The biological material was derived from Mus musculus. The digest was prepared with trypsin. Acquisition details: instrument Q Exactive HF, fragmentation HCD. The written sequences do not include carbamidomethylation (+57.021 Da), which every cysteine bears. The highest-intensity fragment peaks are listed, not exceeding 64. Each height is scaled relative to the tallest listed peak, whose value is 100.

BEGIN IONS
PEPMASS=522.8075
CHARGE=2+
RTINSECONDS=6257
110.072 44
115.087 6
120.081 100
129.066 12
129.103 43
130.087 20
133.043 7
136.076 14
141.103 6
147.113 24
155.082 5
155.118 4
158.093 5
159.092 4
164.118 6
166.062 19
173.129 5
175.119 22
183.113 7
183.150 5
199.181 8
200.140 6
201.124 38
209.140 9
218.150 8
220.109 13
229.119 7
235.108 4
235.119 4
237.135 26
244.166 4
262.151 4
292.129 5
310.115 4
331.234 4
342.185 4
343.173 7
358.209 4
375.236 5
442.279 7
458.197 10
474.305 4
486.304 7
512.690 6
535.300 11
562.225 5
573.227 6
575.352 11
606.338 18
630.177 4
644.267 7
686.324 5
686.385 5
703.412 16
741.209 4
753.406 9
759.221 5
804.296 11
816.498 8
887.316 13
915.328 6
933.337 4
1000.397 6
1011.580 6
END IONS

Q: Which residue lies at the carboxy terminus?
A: Arginine [R].

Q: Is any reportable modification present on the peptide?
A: No, nothing to report.

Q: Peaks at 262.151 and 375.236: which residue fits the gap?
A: Difference 113.085, in line with leucine or isoleucine (L/I) (residue mass 113.084).

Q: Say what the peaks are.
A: 175.12 = y1 +R, 262.15 = y2 +S, 375.24 = y3 +L, 474.31 = y4 +V, 575.35 = y5 +T, 703.41 = y6 +Q, 816.50 = y7 +I, 229.12 = b2 +DI, 158.09 = y1-NH3, 358.21 = y3-NH3, 686.39 = y6-NH3, 201.12 = a2

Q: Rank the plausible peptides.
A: DIIQTVLSR
Match probability: 99%

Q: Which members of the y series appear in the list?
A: y1, y2, y3, y4, y5, y6 and y7.

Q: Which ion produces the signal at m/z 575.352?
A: The ion y5 accounts for m/z 575.352: the last 5 residues (TVLSR), charge 1+.